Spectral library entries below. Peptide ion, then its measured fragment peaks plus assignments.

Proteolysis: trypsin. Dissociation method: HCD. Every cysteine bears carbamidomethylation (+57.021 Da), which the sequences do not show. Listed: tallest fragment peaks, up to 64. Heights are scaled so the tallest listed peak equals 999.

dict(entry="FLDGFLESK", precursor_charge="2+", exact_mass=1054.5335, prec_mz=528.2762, peaks=[(233.165, 999, "a2"), (795.390, 965, "y7"), (234.145, 342, "y2"), (771.403, 286), (700.438, 278), (320.126, 254, "int DGF"), (608.341, 249), (702.384, 245), (490.303, 216), (680.362, 215, "y6"), (345.177, 212, "y3-H2O"), (495.257, 196), (243.134, 193, "int LE"), (908.469, 190, "y8"), (829.476, 185), (363.186, 151, "y3"), (147.113, 108, "y1"), (286.141, 102, "int LDG"), (215.139, 96, "int LE-CO"), (476.273, 90, "y4"), (228.134, 90), (175.118, 88), (258.145, 88), (233.144, 78), (562.252, 76), (777.379, 75, "y7-H2O"), (530.336, 66), (676.393, 66), (623.344, 65, "y5"), (409.211, 63), (249.160, 63), (197.128, 60), (159.091, 57), (294.181, 55), (977.994, 55), (499.217, 55), (351.696, 55), (201.124, 53), (381.213, 52), (171.113, 52), (350.763, 50), (234.124, 48), (170.060, 44), (187.107, 43), (159.113, 43), (301.408, 42), (227.741, 42), (200.139, 41), (185.165, 40), (173.056, 37, "int DG"), (293.346, 37), (277.152, 35), (203.033, 34), (179.916, 34), (150.469, 29)])
Confidence: near certain

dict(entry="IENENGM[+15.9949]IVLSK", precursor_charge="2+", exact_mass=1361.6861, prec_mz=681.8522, peaks=[(215.138, 999, "a2"), (187.107, 719), (347.228, 618, "y3"), (239.095, 601), (234.145, 553, "y2"), (243.134, 540, "b2"), (225.043, 461), (299.062, 282), (877.475, 252, "y8"), (668.325, 250), (446.295, 249, "y4"), (1120.574, 237, "y10"), (147.112, 232, "y1"), (343.161, 231), (672.326, 231), (781.405, 215), (806.391, 211), (915.389, 189), (829.420, 181), (159.113, 178), (896.428, 175), (226.081, 170), (898.376, 167), (716.346, 167), (819.375, 166), (244.091, 165), (472.279, 162), (616.777, 159), (813.487, 156), (350.134, 155), (691.372, 155), (240.095, 149), (197.129, 141), (699.437, 137, "y7-CH4SO"), (216.133, 136, "y2-H2O"), (167.055, 131), (339.198, 130), (294.946, 124), (258.145, 123), (357.175, 122, "b3"), (306.280, 116), (231.097, 112), (241.085, 108), (281.051, 108), (275.170, 107), (182.488, 97), (220.879, 97), (197.462, 91), (212.102, 89), (145.881, 79)])
Confidence: near certain

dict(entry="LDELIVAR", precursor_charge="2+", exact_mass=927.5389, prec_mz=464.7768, peaks=[(700.435, 999, "y6"), (458.308, 986, "y4"), (815.461, 932, "y7"), (571.392, 699, "y5"), (229.117, 592, "b2"), (345.224, 560, "y3"), (201.123, 468, "a2"), (358.161, 468, "b3"), (175.119, 331, "y1"), (183.113, 273), (832.458, 213), (245.077, 209, "int DE"), (246.156, 199, "y2"), (171.149, 141), (147.113, 129), (171.113, 129, "int VA"), (682.425, 121, "y6-H2O"), (243.134, 107, "int EL"), (471.246, 104, "b4"), (731.405, 101), (215.139, 94, "int EL-CO"), (425.241, 88), (328.199, 83, "y3-NH3"), (330.165, 82, "a3"), (373.152, 81), (474.200, 79), (157.133, 69), (246.181, 67), (185.164, 66, "int IV-CO"), (340.150, 62, "b3-H2O"), (571.253, 60), (312.155, 58), (314.135, 58), (462.269, 52), (260.197, 35), (217.082, 35, "int DE-CO"), (199.107, 34), (158.092, 34, "y1-NH3"), (616.381, 33), (227.175, 31, "int LI"), (836.423, 31), (359.264, 30), (356.219, 29, "int ELI"), (213.160, 29, "int IV"), (786.474, 28), (571.480, 28), (361.027, 28), (700.560, 28), (199.144, 28), (701.549, 27), (484.183, 27), (486.234, 26), (587.282, 26), (598.851, 25), (729.458, 25), (159.092, 24), (430.304, 24), (597.846, 24), (225.123, 24, "int EL-H2O"), (197.128, 24), (201.141, 23), (199.180, 22, "int LI-CO"), (458.248, 22), (186.124, 22)])
Confidence: near certain

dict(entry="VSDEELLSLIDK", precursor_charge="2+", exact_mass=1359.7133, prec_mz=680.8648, peaks=[(575.339, 999, "y5"), (688.424, 906, "y6"), (1261.653, 769, "y11"), (801.509, 720, "y7"), (1174.620, 672, "y10"), (930.549, 545, "y8"), (262.139, 539, "y2"), (159.113, 513, "a2"), (187.108, 422, "b2"), (375.223, 360, "y3"), (488.307, 352, "y4"), (461.150, 312, "int SDEE"), (1059.590, 303, "y9"), (245.076, 297, "int DE"), (374.119, 278, "int DEE"), (284.124, 254, "b3-H2O"), (332.109, 246, "int SDE"), (574.234, 212), (147.113, 205, "y1"), (203.066, 194, "int SD"), (487.203, 182, "int DEEL"), (302.134, 177, "b3"), (259.092, 169, "int EE"), (687.322, 165), (296.197, 161, "int LLS-H2O"), (314.208, 156, "int LLS"), (217.081, 152, "int DE-CO"), (669.309, 152), (756.334, 144), (556.224, 142), (443.142, 124), (201.124, 119, "int LS"), (1243.660, 113), (372.178, 102, "int EEL"), (221.128, 101), (243.134, 100, "int EL"), (431.178, 96, "b4"), (600.291, 95), (1041.582, 95, "y9-H2O"), (895.438, 94), (912.543, 94, "y8-H2O"), (560.221, 89, "b5"), (427.292, 87, "int LLSL"), (314.099, 83, "int SDE-H2O"), (235.108, 83), (227.176, 82, "int LL"), (403.184, 81, "a4"), (272.173, 80), (782.399, 79), (425.241, 78), (1042.570, 72, "y9-NH3"), (429.234, 69, "int SLID"), (869.423, 69), (774.352, 68), (169.097, 68, "b2-H2O"), (556.339, 65), (575.250, 64), (244.129, 63, "y2-H2O"), (226.118, 63), (783.388, 62), (356.108, 62, "int DEE-H2O"), (354.165, 62, "int EEL-H2O"), (538.218, 62), (175.072, 62, "int SD-CO")])
Confidence: near certain

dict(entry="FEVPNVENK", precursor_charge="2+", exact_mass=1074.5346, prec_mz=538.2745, peaks=[(277.118, 999, "b2"), (700.361, 810, "y6"), (249.123, 724, "a2"), (501.302, 306), (799.430, 242, "y7"), (212.102, 202, "int PN"), (311.170, 177, "int VPN"), (261.156, 140, "y2"), (440.213, 133, "int EVPN"), (147.112, 130, "y1"), (856.521, 129), (350.685, 118, "y6 2+"), (614.385, 104), (683.341, 94, "y6-NH3"), (603.307, 87, "y5"), (197.128, 86, "int VP"), (489.265, 84, "y4"), (340.149, 81), (372.187, 78, "y3-H2O"), (248.160, 76), (219.080, 76), (186.091, 71), (390.198, 70, "y3"), (348.122, 67), (554.257, 67, "int PNVEN"), (202.053, 66), (940.449, 62), (215.138, 57), (155.081, 56), (299.061, 53), (930.457, 48), (720.401, 48), (590.326, 48), (802.395, 45), (277.089, 34), (727.473, 27), (682.359, 27), (507.251, 27), (639.334, 27), (242.113, 26), (555.247, 26), (703.410, 24), (205.063, 24), (301.058, 24), (524.310, 24), (276.101, 23), (355.196, 23), (223.155, 23), (284.124, 21), (260.197, 21), (226.118, 21), (376.186, 20, "b3"), (302.115, 20), (701.477, 19), (230.149, 19), (277.149, 18), (506.294, 18), (249.150, 18), (187.108, 18), (412.221, 18), (175.119, 17), (839.519, 17), (587.290, 17), (249.103, 17)])
Confidence: near certain